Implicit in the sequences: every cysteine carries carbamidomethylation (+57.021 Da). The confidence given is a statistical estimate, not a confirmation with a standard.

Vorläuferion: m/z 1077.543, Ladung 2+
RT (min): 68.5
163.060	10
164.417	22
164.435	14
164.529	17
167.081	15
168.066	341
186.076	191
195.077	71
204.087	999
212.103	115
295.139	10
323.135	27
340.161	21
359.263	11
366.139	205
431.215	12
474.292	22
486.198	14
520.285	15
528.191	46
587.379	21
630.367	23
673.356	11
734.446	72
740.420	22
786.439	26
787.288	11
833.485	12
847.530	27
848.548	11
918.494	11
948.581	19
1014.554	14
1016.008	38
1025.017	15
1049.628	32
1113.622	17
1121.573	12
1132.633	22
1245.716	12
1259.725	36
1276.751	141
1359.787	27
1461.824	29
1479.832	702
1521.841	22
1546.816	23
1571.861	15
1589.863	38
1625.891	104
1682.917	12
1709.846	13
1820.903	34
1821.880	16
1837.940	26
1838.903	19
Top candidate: LN(+876.32)TTIFLDLVK selected as M+1
Confidence: strong, 90%
Alternatives: n/a
PTMs: an N-glycan of composition HexNAc2Hex2Fuc1 on N2
Chemical formula: C94H157N15O41
Calculated monoisotopic mass: 2152.0661 Da
Cleavages seen: 7 of 10
Source protein: Uncharacterized protein (PSYICH_LOCUS2975, A0A9P0CKX7)
Precursor neutral mass: 2153.071 Da (M+1 peak)
Residues whose order the peaks leave open: L1-N2, L9-K11
Peak annotations:
m/z 168.066: HexNAc-2H2O oxonium
m/z 186.076: HexNAc-H2O oxonium
m/z 204.087: HexNAc oxonium
m/z 359.263: y3
m/z 366.139: HexHexNAc oxonium
m/z 474.292: y4
m/z 528.191: Hex2HexNAc oxonium
m/z 587.379: y5
m/z 673.356: b6-NH3
m/z 734.446: y6
m/z 740.420: Y1 2+
m/z 786.439: b7-NH3
m/z 847.530: y7
m/z 918.494: b8
m/z 948.581: y8
m/z 1014.554: b9-NH3
m/z 1049.628: y9
m/z 1113.622: b10-NH3
m/z 1276.751: Y0
m/z 1479.832: Y1
m/z 1625.891: Y1+Fuc
m/z 1682.917: Y2

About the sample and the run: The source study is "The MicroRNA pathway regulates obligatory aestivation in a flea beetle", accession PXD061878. Sample source (organism): Psylliodes chrysocephalus. For digestion, trypsin was used. Setup: Q Exactive, HCD.